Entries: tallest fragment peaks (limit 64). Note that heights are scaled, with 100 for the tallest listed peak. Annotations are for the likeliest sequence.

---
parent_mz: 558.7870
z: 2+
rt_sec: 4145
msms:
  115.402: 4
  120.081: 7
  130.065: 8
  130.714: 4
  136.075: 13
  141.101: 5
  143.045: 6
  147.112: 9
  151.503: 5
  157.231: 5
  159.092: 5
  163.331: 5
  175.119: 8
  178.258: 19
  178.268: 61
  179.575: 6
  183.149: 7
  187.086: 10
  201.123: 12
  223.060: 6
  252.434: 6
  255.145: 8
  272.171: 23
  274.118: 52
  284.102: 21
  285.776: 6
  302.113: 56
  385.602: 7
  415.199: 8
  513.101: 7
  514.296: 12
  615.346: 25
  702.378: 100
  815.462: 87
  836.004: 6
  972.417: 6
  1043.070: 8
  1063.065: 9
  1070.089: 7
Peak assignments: 175.119 [y1], 272.171 [y2], 514.296 [y4], 615.346 [y5], 702.378 [y6], 815.462 [y7], 302.113 [b2], 415.199 [b3], 255.145 [y2-NH3], 284.102 [b2-H2O], 274.118 [a2], 201.123 [int LS], 159.092 [W immonium]
Candidate: DWLSTLEPR, 99%
Share of listed intensity explained: 63% | Cleavages seen: 6 of 8 | Protein match: Vacuolar protein sorting-associated protein 51 homolog (VPS51, A0A096N0J4) | Neutral mass: 1115.559 Da

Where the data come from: Experimental condition: organism: Papio (baboon). The proteins were cleaved with trypsin. MS/MS on Orbitrap Fusion Lumos, fragmentation by HCD.